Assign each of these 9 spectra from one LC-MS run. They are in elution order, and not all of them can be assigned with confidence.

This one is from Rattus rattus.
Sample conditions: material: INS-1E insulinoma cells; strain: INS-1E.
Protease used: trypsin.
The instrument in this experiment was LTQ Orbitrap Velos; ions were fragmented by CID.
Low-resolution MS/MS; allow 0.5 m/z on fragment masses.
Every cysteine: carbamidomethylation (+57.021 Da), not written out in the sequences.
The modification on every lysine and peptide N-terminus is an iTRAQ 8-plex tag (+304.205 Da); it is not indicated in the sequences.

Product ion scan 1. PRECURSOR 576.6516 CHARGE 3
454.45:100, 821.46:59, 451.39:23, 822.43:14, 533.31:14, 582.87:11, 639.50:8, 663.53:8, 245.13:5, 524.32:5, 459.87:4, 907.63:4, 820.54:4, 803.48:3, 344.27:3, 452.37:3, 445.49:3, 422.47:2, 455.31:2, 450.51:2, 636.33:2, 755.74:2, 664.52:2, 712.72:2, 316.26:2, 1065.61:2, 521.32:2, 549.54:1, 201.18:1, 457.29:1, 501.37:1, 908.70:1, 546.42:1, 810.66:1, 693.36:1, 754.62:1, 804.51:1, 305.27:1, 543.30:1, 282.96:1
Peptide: SEDGQPM[Oxidation]VLK
Estimated probability: 0.99
Calculated monoisotopic mass: 1726.9385 Da
Matched intensity: 86%
Bond coverage: 5 of 9
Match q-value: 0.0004
Fragment annotation:
451.39 y1+
663.53 y3+
907.63 y5+
454.45 y5++
821.46 b5+
459.87 b6++
533.31 b7++
582.87 b8++
639.50 b9++
445.49 y5-H2O++
803.48 b5-H2O+
524.32 b7-H2O++
452.37 y1+ isotope
664.52 y3+ isotope
804.51 b5-H2O+ isotope
822.43 b5+ isotope
908.70 y5+ isotope

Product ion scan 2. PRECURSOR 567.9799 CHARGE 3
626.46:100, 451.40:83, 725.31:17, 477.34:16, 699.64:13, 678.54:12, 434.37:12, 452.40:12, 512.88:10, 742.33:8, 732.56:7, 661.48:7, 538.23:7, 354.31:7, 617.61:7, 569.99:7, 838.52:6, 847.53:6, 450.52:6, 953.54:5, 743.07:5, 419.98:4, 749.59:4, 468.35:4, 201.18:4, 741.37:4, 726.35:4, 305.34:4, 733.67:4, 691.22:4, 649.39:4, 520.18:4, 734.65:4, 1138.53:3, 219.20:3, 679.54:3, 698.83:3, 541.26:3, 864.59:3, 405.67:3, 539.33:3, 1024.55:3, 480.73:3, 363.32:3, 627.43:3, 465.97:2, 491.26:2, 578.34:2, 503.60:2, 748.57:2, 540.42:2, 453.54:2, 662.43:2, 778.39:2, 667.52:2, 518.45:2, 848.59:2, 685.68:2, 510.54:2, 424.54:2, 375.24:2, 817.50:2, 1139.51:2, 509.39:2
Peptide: EGSM[Oxidation]IDANLK
Estimated probability: 0.99
Calculated monoisotopic mass: 1700.9228 Da
Matched intensity: 72%
Bond coverage: 9 of 9
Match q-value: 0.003
Fragment annotation:
451.40 y1+
678.54 y3+
749.59 y4+
864.59 y5+
434.37 b1+
491.26 b2+
578.34 b3+
725.31 b4+
838.52 b5+
419.98 b5++
953.54 b6+
477.34 b6++
1024.55 b7+
512.88 b7++
1138.53 b8+
569.99 b8++
626.46 b9++
661.48 y3-NH3+
732.56 y4-NH3+
847.53 y5-NH3+
452.40 y1+ isotope
662.43 y3-NH3+ isotope
679.54 y3+ isotope
726.35 b4+ isotope
733.67 y4-NH3+ isotope
848.59 y5-NH3+ isotope
1139.51 b8+ isotope

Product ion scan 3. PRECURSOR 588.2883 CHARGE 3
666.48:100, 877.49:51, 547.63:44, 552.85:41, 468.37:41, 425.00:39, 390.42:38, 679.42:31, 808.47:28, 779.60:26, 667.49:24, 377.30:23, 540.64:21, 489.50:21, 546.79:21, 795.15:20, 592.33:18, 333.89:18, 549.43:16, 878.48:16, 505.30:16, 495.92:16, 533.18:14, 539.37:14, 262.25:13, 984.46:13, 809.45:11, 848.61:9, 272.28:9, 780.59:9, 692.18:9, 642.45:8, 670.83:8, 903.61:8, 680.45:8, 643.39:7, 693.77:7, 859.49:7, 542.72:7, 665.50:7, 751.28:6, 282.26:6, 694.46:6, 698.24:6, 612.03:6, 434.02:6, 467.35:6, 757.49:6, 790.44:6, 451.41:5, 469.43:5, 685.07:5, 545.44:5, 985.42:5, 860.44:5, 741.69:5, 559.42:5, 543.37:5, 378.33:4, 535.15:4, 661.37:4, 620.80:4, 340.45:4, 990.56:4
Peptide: EDMECDDLK
Estimated probability: 0.45
Fragment annotation:
451.41 y1+
679.42 y3+
665.50 y8++
549.43 b2+
661.37 y3-H2O+

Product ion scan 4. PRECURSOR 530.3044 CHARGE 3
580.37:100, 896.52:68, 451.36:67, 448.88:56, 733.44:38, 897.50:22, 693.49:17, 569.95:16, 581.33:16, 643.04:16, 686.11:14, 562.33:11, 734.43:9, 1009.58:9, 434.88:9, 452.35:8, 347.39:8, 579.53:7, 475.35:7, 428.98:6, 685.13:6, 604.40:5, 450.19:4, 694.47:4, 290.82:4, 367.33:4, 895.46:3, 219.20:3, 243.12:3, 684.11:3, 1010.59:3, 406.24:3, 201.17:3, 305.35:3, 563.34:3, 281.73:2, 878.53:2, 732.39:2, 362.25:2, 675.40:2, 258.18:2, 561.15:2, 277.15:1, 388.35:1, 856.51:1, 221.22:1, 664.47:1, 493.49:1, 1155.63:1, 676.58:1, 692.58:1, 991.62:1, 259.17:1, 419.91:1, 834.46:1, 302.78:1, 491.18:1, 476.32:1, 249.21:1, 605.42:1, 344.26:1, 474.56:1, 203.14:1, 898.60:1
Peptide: GLEEYLEK
Estimated probability: 0.99
Calculated monoisotopic mass: 1587.8969 Da
Matched intensity: 81%
Bond coverage: 6 of 7
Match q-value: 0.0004
Fragment annotation:
451.36 y1+
580.37 y2+
290.82 y2++
693.49 y3+
347.39 y3++
856.51 y4+
428.98 y4++
475.35 b2+
604.40 b3+
733.44 b4+
367.33 b4++
896.52 b5+
448.88 b5++
1009.58 b6+
569.95 b7++
562.33 y2-H2O+
878.53 b5-H2O+
452.35 y1+ isotope
476.32 b2+ isotope
581.33 y2+ isotope
605.42 b3+ isotope
694.47 y3+ isotope
734.43 b4+ isotope
897.50 b5+ isotope
1010.59 b6+ isotope

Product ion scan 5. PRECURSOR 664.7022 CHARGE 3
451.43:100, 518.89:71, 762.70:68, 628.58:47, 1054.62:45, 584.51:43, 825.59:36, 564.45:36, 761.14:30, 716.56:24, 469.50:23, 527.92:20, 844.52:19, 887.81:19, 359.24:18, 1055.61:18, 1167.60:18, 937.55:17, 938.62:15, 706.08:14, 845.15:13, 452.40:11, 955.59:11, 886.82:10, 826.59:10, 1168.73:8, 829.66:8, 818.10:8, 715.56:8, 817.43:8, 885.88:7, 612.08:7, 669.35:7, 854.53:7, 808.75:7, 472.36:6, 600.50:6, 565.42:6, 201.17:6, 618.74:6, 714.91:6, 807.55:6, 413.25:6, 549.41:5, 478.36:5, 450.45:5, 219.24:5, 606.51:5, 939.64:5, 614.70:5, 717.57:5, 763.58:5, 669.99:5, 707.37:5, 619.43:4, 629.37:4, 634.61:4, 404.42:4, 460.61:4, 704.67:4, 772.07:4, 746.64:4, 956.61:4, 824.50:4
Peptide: EGDTFTVICTIK
Estimated probability: 0.98
Calculated monoisotopic mass: 1991.0859 Da
Matched intensity: 64%
Bond coverage: 8 of 11
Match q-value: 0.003
Fragment annotation:
451.43 y1+
564.45 y2+
825.59 y4+
938.62 y5+
606.51 b3+
707.37 b4+
854.53 b5+
955.59 b6+
478.36 b6++
1054.62 b7+
527.92 b7++
1167.60 b8+
584.51 b8++
714.91 b10++
807.55 y4-H2O+
937.55 b6-H2O+
469.50 b6-H2O++
706.08 b10-H2O++
762.70 b11-H2O++
518.89 b7-H2O++ or y6++
452.40 y1+ isotope
565.42 y2+ isotope
826.59 y4+ isotope
939.64 y5+ isotope
956.61 b6+ isotope
1055.61 b7+ isotope
1168.73 b8+ isotope

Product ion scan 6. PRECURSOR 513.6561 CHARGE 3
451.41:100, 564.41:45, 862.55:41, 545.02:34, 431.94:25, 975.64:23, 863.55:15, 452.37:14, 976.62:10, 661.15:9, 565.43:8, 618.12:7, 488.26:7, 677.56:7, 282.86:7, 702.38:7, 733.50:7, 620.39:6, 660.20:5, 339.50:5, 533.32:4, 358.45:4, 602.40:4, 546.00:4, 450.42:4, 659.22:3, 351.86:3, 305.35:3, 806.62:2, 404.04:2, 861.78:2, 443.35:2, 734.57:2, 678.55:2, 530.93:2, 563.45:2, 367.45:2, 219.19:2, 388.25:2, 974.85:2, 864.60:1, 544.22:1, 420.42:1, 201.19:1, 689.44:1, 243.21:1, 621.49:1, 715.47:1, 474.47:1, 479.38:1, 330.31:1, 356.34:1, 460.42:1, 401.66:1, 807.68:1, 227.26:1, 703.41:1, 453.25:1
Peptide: DLSLELIK
Estimated probability: 0.95
Calculated monoisotopic mass: 1537.9541 Da
Matched intensity: 83%
Bond coverage: 6 of 7
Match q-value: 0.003
Fragment annotation:
451.41 y1+
564.41 y2+
282.86 y2++
677.56 y3+
339.50 y3++
806.62 y4+
404.04 y4++
533.32 b2+
620.39 b3+
733.50 b4+
862.55 b5+
431.94 b5++
975.64 b6+
488.26 b6++
545.02 b7++
602.40 b3-H2O+
358.45 b4-H2O++
452.37 y1+ isotope
565.43 y2+ isotope
621.49 b3+ isotope
678.55 y3+ isotope
734.57 b4+ isotope
807.68 y4+ isotope
863.55 b5+ isotope
976.62 b6+ isotope

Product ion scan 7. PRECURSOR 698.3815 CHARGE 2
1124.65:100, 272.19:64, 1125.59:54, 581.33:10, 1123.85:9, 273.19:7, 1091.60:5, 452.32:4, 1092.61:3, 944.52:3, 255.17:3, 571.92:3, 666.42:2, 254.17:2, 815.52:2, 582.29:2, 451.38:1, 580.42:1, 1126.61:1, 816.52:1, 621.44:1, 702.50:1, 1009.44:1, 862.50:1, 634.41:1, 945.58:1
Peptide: FELPAFDPR
Estimated probability: 0.99
Calculated monoisotopic mass: 1394.7501 Da
Matched intensity: 88%
Bond coverage: 4 of 8
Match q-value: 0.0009
Fragment annotation:
272.19 y2+
815.52 y7+
944.52 y8+
452.32 b1+
581.33 b2+
862.50 b5+
1124.65 b7+
254.17 y2-H2O+
255.17 y2-NH3+
666.42 a3+
582.29 b2+ isotope
816.52 y7+ isotope
945.58 y8+ isotope
1125.59 b7+ isotope

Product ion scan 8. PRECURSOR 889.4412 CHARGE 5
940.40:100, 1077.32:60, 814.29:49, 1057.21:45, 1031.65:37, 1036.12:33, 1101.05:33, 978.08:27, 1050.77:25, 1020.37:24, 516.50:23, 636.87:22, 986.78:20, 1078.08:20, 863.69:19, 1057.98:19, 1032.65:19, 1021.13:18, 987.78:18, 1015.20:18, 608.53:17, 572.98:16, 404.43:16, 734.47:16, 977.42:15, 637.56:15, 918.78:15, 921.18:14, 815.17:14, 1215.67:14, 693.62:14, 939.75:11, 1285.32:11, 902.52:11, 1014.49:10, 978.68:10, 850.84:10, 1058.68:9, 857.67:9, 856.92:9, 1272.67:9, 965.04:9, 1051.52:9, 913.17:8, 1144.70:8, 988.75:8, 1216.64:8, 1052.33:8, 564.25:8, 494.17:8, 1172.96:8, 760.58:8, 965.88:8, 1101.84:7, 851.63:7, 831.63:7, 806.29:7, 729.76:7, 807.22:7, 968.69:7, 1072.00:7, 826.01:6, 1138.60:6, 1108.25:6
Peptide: unassigned

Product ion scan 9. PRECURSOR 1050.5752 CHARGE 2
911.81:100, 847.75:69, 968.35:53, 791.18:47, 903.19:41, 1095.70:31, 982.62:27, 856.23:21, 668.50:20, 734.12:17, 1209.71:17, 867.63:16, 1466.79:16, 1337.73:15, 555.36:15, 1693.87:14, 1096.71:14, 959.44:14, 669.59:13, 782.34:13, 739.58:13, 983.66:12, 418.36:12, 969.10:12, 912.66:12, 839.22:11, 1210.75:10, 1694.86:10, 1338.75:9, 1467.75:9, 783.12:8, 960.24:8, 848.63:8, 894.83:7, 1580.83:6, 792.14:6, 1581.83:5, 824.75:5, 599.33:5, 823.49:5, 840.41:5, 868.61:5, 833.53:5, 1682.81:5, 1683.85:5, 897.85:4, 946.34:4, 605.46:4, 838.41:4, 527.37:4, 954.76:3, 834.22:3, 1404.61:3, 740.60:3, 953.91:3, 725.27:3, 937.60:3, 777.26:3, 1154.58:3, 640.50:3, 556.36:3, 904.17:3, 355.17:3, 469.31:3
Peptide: SRLVWATGGGDGGMK
Estimated probability: 0.35
Also possible: LGTESLAGISPASHSRGR (0.20)
Fragment annotation (first sequence):
982.62 y8+
1154.58 y10+
1404.61 b11+
983.66 y8+ isotope